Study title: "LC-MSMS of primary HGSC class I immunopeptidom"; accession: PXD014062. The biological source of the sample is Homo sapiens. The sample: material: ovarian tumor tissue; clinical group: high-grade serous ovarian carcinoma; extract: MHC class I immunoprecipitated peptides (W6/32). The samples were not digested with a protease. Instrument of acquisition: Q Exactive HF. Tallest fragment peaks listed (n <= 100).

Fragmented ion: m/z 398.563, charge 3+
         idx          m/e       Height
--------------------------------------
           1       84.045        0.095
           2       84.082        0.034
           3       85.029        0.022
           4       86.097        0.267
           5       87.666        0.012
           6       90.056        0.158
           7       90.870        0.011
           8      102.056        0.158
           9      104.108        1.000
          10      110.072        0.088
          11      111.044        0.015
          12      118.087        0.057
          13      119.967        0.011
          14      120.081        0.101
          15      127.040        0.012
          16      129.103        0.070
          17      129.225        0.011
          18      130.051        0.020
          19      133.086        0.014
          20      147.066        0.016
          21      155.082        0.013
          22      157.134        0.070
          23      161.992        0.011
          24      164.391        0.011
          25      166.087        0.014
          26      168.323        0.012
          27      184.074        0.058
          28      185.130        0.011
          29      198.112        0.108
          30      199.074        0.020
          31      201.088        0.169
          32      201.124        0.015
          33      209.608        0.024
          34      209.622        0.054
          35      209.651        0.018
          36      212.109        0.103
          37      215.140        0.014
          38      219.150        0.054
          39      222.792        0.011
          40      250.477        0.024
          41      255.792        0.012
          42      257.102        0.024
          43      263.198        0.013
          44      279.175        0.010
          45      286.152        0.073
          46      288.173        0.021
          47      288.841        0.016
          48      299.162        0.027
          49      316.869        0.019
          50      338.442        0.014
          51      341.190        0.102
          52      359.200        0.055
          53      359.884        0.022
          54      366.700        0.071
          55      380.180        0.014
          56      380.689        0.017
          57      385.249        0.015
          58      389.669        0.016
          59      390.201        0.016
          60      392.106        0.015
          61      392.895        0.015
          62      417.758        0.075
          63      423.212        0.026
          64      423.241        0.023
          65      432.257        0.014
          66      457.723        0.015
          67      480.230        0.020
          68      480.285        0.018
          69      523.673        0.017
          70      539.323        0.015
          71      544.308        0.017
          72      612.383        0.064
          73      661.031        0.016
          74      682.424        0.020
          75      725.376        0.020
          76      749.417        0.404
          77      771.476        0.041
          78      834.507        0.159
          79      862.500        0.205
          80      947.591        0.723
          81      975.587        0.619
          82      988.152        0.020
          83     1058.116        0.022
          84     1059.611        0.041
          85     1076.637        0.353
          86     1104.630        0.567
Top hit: REHGIRLLEA [confident, 99%]
Molecular formula: C51H88N18O15
Backbone bonds with an ion: 7 of 9
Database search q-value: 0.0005
Residues whose order the peaks leave open: R1-E2, I5-R6
Peak assignments:
  947.591 a8
  975.587 b8
  1104.630 b9
  749.417 b6
  1076.637 a9
  86.097 Imm-L/I
  862.500 b7
  201.088 y2-H2O
  834.507 a7
  90.056 y1
  102.056 Imm-E
  212.109 b3²⁺
  84.045 Imm-E-H2O
  110.072 Imm-H
  286.152 b2
  366.700 b6-NH3²⁺
  771.476 y7
  423.212 b3
  423.241 b7-NH3²⁺
  480.230 b4
  544.308 b9-NH3²⁺
  392.895 p-NH3³⁺